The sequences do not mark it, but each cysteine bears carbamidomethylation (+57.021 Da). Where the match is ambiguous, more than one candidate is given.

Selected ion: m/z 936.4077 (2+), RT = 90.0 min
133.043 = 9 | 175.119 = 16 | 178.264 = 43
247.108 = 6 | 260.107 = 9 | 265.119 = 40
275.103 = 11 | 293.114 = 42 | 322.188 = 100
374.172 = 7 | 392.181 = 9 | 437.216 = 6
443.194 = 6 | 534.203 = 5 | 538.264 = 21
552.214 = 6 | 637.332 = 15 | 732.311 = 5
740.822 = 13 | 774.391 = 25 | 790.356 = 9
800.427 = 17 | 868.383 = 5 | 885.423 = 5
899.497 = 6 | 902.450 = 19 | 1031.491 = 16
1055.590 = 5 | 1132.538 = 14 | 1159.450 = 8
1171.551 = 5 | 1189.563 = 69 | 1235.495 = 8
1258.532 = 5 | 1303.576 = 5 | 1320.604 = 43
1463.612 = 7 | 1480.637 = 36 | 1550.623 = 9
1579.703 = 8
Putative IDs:
* EYVCMGTEQHVTDFR (very high, 99%)
Modified residues: only the fixed ones
Calculated mass: 1870.7978 Da
Intensity explained: 85%
Bond coverage: 13 of 14
Protein: Serine--tRNA ligase protein (RHE_CH04045, Q2K2Z7)
Taxon: Rhizobium etli
Measured neutral mass: 1870.801 Da
Marked peaks: 133.043 (imm. C(cam)), 175.119 (y1), 260.107 (int. VC), 265.119 (a2), 275.103 (b2-18), 293.114 (b2), 322.188 (y2), 374.172 (b3-18), 392.181 (b3), 437.216 (y3), 534.203 (b4-18), 538.264 (y4), 552.214 (b4), 637.332 (y5), 732.311 (y12-17^2), 740.822 (y12^2), 774.391 (y6), 790.356 (y13^2), 885.423 (y7-17), 902.450 (y7), 1031.491 (y8), 1132.538 (y9), 1171.551 (y10-18), 1189.563 (y10), 1235.495 (b10), 1303.576 (y11-17), 1320.604 (y11), 1463.612 (y12-17), 1480.637 (y12), 1550.623 (b13), 1579.703 (y13)

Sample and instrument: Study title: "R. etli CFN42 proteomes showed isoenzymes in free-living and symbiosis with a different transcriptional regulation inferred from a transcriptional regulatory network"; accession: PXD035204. Material from Rhizobium etli CFN 42 was analysed. Experimental condition: strain: CFN42; material: free-living cells; setting: free-living culture; time: 6 h growth; medium: minimal medium with ammonium chloride and succinate. The protease used was trypsin. Data were collected with HCD fragmentation on LTQ.